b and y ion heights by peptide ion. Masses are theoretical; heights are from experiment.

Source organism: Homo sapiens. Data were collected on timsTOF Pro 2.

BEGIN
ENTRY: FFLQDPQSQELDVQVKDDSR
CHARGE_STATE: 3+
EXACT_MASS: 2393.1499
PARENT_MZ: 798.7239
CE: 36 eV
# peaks
1518.740, 99 "y13" / 1303.649, 109 "y11" / 1174.606, 406 "y10"
1110.526, 505 "b19++" / 1061.522, 109 "y9" / 1050.514, 990 "y18++"
993.972, 792 "y17++" / 946.495, 346 "y8" / 929.943, 406 "y16++"
876.425, 327 "b7" / 872.429, 802 "y15++" / 847.427, 109 "y7"
823.903, 119 "y14++" / 759.873, 267 "y13++" / 719.368, 287 "y6"
652.328, 267 "y11++" / 651.314, 544 "b5" / 620.300, 208 "y5"
587.807, 208 "y10++" / 536.287, 861 "b4" / 492.205, 664 "y4"
473.751, 475 "y8++" / 424.217, 664 "y7++" / 408.228, 1000 "b3"
377.178, 218 "y3" / 295.144, 475 "b2" / 262.151, 307 "y2"
END

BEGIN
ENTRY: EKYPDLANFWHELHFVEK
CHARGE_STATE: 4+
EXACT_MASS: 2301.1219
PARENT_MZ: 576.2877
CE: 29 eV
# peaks
901.478, 145 "y7" / 772.435, 631 "y6" / 686.346, 1000 "y10++"
659.351, 408 "y5" / 522.292, 342 "y4" / 518.261, 500 "b4"
409.208, 145 "b7++" / 375.224, 434 "y3" / 276.155, 579 "y2"
END

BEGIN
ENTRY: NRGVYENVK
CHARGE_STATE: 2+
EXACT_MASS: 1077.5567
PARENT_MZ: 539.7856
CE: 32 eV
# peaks
833.390, 398 "b7" / 719.347, 145 "b6" / 590.305, 1000 "b5"
489.267, 626 "y4" / 427.241, 819 "b4" / 360.224, 518 "y3"
271.151, 337 "b2"
END

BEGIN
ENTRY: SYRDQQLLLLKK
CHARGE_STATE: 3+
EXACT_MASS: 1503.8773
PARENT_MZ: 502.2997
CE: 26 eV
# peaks
778.348, 97 "b6" / 727.544, 194 "y6" / 650.289, 97 "b5"
627.898, 243 "y10++" / 614.460, 563 "y5" / 522.231, 1000 "b4"
501.376, 398 "y4" / 446.220, 466 "b7++" / 388.292, 97 "y3"
275.208, 738 "y2"
END

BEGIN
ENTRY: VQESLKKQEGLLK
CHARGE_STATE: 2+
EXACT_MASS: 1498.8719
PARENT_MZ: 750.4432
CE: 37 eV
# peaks
1272.752, 757 "y11" / 1240.690, 671 "b11" / 1143.710, 286 "y10"
1070.584, 157 "b9" / 1056.678, 329 "y9" / 943.594, 300 "y8"
815.499, 829 "y7" / 813.483, 300 "b7" / 687.404, 914 "y6"
685.388, 171 "b6" / 559.345, 171 "y5" / 557.293, 1000 "b5"
444.209, 400 "b4" / 430.302, 314 "y4" / 373.281, 300 "y3"
357.177, 357 "b3" / 260.197, 157 "y2" / 228.134, 443 "b2"
END

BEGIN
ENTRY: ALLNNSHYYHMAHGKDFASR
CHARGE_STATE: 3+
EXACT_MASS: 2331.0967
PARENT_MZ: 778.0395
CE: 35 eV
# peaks
1582.722, 140 "y13" / 1419.659, 226 "y12" / 1415.652, 140 "b12"
1213.575, 129 "b10" / 1131.037, 430 "y19++" / 1119.536, 118 "y10"
1076.516, 108 "b9" / 1074.495, 301 "y18++" / 1017.953, 957 "y17++"
1000.465, 624 "b17++" / 988.496, 118 "y9" / 960.932, 419 "y16++"
917.459, 452 "y8" / 913.453, 570 "b8" / 903.910, 709 "y15++"
869.418, 398 "b15++" / 860.394, 559 "y14++" / 791.865, 398 "y13++"
780.400, 591 "y7" / 776.859, 495 "b13++" / 723.378, 527 "y6"
710.333, 258 "y12++" / 708.330, 280 "b12++" / 672.811, 387 "b11++"
628.801, 667 "y11++" / 613.330, 280 "b6" / 607.291, 269 "b10++"
595.283, 108 "y5" / 560.272, 1000 "y10++" / 526.298, 419 "b5"
494.752, 1000 "y9++" / 480.257, 753 "y4" / 459.233, 290 "y8++"
END

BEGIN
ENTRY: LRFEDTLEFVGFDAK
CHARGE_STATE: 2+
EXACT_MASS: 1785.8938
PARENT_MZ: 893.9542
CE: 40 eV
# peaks
1640.796, 662 "b14" / 1569.758, 554 "b13" / 1250.642, 135 "b10"
1241.605, 662 "y11" / 1151.573, 811 "b9" / 1126.578, 297 "y10"
1004.505, 149 "b8" / 875.462, 716 "b7" / 783.404, 189 "y7"
661.330, 284 "b5" / 636.335, 635 "y6" / 546.303, 622 "b4"
537.267, 1000 "y5" / 333.177, 567 "y3" / 218.150, 419 "y2"
END

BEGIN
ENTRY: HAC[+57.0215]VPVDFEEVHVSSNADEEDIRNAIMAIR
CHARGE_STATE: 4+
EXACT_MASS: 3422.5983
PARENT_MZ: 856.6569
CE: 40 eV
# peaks
1478.709, 348 "y26++" / 1430.182, 116 "y25++" / 1185.079, 438 "y21++"
1184.504, 438 "b10" / 1120.558, 188 "y20++" / 1071.024, 411 "y19++"
1055.462, 89 "b9" / 1002.494, 589 "y18++" / 952.960, 527 "y17++"
865.928, 598 "y15++" / 788.445, 411 "y7" / 715.875, 420 "y12++"
710.819, 375 "b12++" / 664.324, 268 "b6" / 642.290, 116 "b11++"
603.365, 384 "y5" / 586.832, 232 "y10++" / 529.319, 1000 "y9++"
528.234, 179 "b9++" / 468.202, 679 "b4" / 369.134, 107 "b3"
359.240, 89 "y3" / 209.103, 89 "b2"
END

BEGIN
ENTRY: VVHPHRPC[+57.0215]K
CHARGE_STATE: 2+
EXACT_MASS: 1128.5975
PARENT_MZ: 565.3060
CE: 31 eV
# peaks
931.468, 98 "y7" / 794.409, 1000 "y6" / 726.416, 86 "b6"
697.356, 304 "y5" / 570.315, 177 "b5" / 560.297, 199 "y4"
404.196, 226 "y3" / 336.203, 282 "b3"
END

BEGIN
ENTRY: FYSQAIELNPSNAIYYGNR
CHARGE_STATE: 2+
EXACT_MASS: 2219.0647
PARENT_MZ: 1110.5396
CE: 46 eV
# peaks
1548.769, 550 "b14" / 1510.729, 100 "y13" / 1435.685, 120 "b13"
1381.686, 220 "y12" / 1364.648, 140 "b12" / 1268.602, 410 "y11"
1154.559, 680 "y10" / 1066.520, 270 "b9" / 970.474, 460 "y8"
952.477, 210 "b8" / 856.431, 310 "y7" / 839.393, 560 "b7"
785.394, 410 "y6" / 710.351, 250 "b6" / 672.310, 1000 "y5"
597.267, 420 "b5" / 526.230, 760 "b4" / 509.247, 410 "y4"
346.183, 590 "y3" / 311.139, 450 "b2"
END

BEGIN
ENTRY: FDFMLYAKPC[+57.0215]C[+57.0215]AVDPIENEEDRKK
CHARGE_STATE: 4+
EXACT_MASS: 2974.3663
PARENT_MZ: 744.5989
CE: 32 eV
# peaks
1372.670, 479 "y11" / 1257.643, 287 "y10" / 1218.088, 117 "y20++"
1161.546, 617 "y19++" / 1113.544, 128 "b9" / 1080.015, 287 "y18++"
1047.506, 255 "y8" / 1044.496, 521 "y17++" / 980.449, 702 "y16++"
918.464, 117 "y7" / 908.399, 255 "b15++" / 686.839, 1000 "y11++"
675.378, 479 "y5" / 654.296, 585 "b5" / 629.325, 883 "y10++"
580.799, 128 "y9++" / 557.276, 479 "b9++" / 541.212, 128 "b4"
524.257, 117 "y8++" / 459.736, 458 "y7++" / 410.171, 745 "b3"
263.103, 575 "b2"
END

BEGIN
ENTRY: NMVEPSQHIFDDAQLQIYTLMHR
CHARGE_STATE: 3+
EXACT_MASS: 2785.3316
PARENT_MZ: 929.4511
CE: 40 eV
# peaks
1174.640, 291 "y9" / 1172.568, 346 "b20++" / 1157.076, 764 "y19++"
1061.556, 165 "y8" / 933.497, 189 "y7" / 932.475, 779 "y15++"
927.428, 402 "b16++" / 863.399, 346 "b15++" / 820.413, 386 "y6"
687.372, 197 "y11++" / 657.350, 102 "y5" / 651.853, 236 "y10++"
556.302, 504 "y4" / 531.282, 157 "y8++" / 443.218, 472 "y3"
345.159, 1000 "b3" / 246.091, 811 "b2"
END

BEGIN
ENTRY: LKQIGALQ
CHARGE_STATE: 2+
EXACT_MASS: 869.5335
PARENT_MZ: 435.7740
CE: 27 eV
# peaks
757.457, 193 "y7" / 724.472, 313 "b7" / 629.362, 433 "y6"
611.388, 1000 "b6" / 483.329, 320 "b4" / 370.245, 367 "b3"
260.160, 340 "y2" / 242.186, 606 "b2"
END